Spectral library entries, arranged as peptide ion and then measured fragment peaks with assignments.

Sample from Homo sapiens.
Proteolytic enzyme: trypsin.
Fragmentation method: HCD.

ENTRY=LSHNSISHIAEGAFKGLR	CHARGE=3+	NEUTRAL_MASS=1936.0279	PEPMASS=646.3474
m/e  rel. int.  Ion
110.071  55  imm H
120.081  18  imm F
129.102  27
169.133  29
175.119  15  y1
197.128  27
200.139  20
225.098  15  internal SH
228.134  15
320.170  14  b3-H2O
338.182  20  b3
338.660  16
424.721  24
429.714  15  b8-H2O 2+
438.719  58  b8 2+
495.258  18  b9 2+
539.255  14  b5
544.309  15
579.643  45  y16 3+
579.978  85  y16 3+ iso1
608.653  28  y17 3+
608.988  39  y17 3+ iso1
640.678  24  precursor-NH3 3+
643.359  14  y12 2+
743.414  17  y14 2+
743.911  24  y14 2+ iso1
748.445  45  y7
750.893  15
773.375  44
800.433  37  y15 2+
800.934  53  y15 2+ iso1
820.480  19
849.429  16
857.957  29
869.457  19
877.484  49  y8
886.462  16
948.525  100  y9
1061.614  17  y10
1062.616  18  y10 iso1
$$$$
Match probability: 99%